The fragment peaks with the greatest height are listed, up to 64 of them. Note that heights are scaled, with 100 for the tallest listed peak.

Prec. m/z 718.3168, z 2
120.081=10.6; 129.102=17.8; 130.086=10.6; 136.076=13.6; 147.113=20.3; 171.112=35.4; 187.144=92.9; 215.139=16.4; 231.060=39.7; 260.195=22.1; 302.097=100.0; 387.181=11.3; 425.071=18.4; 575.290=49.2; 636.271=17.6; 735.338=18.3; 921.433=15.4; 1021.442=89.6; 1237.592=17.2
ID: DDAIAEMDGEEIK
Assignment confidence: 90%
Alternatives: none found
Molecular formula: C58H94N14O26S | Precursor mass error: +0.4 ppm | Bonds covered: 5 of 12 | Species: Saccharomyces cerevisiae | Neutral mass: 1434.619 Da | Order not shown by the fragments: A5-E11
Annotation: {"y1-H2O": 129.102, "y1-NH3": 130.086, "y1": 147.113, "b2": 231.060, "y2": 260.195, "b3": 302.097, "y9": 1021.442}

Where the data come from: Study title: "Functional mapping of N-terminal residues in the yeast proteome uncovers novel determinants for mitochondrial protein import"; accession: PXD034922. The sample under study is from Saccharomyces cerevisiae. The sample: strain: BY4741; material: cells; genotype: NAT3-protein A tagged; treatment: bait Nat3p (NatB); extract: IgG affinity purification of translating ribosomes (sel-TRAP). The peptides come from proteins digested with trypsin. The instrument was Q Exactive, and the fragmentation method was HCD.